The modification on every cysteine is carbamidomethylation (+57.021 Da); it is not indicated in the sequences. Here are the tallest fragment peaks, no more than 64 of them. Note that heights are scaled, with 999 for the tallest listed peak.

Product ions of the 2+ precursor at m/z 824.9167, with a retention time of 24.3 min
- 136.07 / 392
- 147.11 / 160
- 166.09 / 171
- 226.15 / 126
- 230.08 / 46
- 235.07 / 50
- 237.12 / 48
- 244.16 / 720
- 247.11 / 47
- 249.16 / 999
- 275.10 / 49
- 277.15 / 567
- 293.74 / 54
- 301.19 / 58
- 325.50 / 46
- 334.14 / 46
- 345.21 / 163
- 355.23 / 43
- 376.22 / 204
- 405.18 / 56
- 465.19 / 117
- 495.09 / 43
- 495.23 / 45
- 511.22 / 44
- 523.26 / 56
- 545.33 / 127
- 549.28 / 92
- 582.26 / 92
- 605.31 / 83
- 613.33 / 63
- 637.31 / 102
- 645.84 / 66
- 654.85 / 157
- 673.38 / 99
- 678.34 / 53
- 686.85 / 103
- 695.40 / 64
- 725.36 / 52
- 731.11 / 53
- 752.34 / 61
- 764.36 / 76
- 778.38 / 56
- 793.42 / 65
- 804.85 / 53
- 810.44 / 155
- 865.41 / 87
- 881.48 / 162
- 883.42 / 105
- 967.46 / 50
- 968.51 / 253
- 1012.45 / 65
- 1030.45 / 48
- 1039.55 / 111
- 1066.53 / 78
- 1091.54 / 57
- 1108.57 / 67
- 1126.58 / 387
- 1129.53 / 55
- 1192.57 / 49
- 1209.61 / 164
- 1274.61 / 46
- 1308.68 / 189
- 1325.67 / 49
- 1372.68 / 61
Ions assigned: y1 147.11 | y2 244.16 | y3 345.21 | y5 545.33 | y6 673.38 | y7 810.44 | y8 881.48 | y9 968.51 | y10 1039.55 | y11 1126.58 | y12^2 637.31 | y13 1372.68 | y13^2 686.85 | b2 277.15 | b3 376.22 | b4 523.26 | y2-H2O 226.15 | y7-NH3 793.42 | y11-H2O 1108.57 | y12-CH4SO 1209.61 | y12-CH4SO^2 605.31 | y13-CH4SO 1308.68 | y13-CH4SO^2 654.85 | a2 249.16 | M[+15.9949]S internal 235.07 | VM[+15.9949] internal 247.11 | VM[+15.9949]S internal 334.14 | VM[+15.9949]SA internal 405.18 | imm(Y) 136.07
Interpretation: YIVM[+15.9949]SASAHQSLTPK (confidence 0.99)
Mods: oxidation on M4; Calculated mass: 1647.8290 Da; Intensity explained: 72%; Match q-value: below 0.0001; From protein: Uncharacterized protein containing a pentein-type domain-like protein (Fjoh_0365, A5FN09); Location: 258-272; Observed mass: 1647.819 Da; Residues whose order the peaks leave open: Y1-I2, S11-L12

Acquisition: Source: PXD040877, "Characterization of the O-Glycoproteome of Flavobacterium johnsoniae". Derived from Flavobacterium johnsoniae UW101. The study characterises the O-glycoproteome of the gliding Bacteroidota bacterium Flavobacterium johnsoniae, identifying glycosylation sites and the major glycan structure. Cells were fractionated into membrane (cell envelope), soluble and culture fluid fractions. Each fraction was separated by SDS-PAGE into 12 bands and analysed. Conditions of this sample: strain: UW101; material: soluble fraction; extract: SDS-PAGE gel bands, trypsin digest. Cleaved with trypsin. The data come from Orbitrap Fusion Lumos.